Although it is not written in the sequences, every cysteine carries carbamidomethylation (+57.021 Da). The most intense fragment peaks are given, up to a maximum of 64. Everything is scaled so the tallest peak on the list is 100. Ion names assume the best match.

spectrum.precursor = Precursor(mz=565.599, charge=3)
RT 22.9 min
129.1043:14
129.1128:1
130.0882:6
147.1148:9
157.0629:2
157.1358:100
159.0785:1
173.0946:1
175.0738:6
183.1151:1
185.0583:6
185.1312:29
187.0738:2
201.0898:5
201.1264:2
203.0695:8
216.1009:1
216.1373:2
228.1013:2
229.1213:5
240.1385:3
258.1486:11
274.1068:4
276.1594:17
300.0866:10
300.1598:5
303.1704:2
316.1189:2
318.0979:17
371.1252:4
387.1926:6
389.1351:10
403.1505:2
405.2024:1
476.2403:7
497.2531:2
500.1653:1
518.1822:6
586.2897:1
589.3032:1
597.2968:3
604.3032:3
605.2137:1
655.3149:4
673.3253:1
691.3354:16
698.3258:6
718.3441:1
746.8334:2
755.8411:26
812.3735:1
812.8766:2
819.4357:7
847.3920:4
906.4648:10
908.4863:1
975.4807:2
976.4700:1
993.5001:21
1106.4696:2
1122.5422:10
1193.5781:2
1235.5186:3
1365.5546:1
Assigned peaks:
147.1148 → y1
276.1594 → y2
405.2024 → y3
476.2403 → y4
604.3032 → y5
691.3354 → y6
819.4357 → y7
906.4648 → y8
993.5001 → y9
497.2531 → y9++
1122.5422 → y10
1193.5781 → y11
597.2968 → y11++
698.3258 → y13++
755.8411 → y14++
185.1312 → b2
300.1598 → b3
387.1926 → b4
129.1043 → y1-H2O
130.0882 → y1-NH3
258.1486 → y2-H2O
586.2897 → y5-H2O
673.3253 → y6-H2O
975.4807 → y9-H2O
976.4700 → y9-NH3
746.8334 → y14-H2O++
157.1358 → a2
157.0629 → int. SS-H2O
159.0785 → int. DA-CO
173.0946 → int. AE-CO
175.0738 → int. SS
185.0583 → int. DS-H2O
187.0738 → int. DA
201.0898 → int. AE
201.1264 → int. LD-CO
203.0695 → int. DS
216.1009 → int. SQ
216.1373 → int. SK
229.1213 → int. LD
274.1068 → int. SDA
300.0866 → int. DSD-H2O
303.1704 → int. SSK
316.1189 → int. DAE
318.0979 → int. DSD
389.1351 → int. DSDA
403.1505 → int. SDAE
Top candidate: ALDSDAESSKSQAEEK
ID confidence: 99%
Alternative assignments: none found
Formula: C67H111N19O32
Source protein: Sterile alpha motif domain-containing protein 7 (SAMD7, Q7Z3H4)
Residues: 193-208
Taxon: Homo sapiens
Order not fixed by the main ion series: A1-L2

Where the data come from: Biological source: Homo sapiens. Cleaved with trypsin. Fragmentation was done with HCD.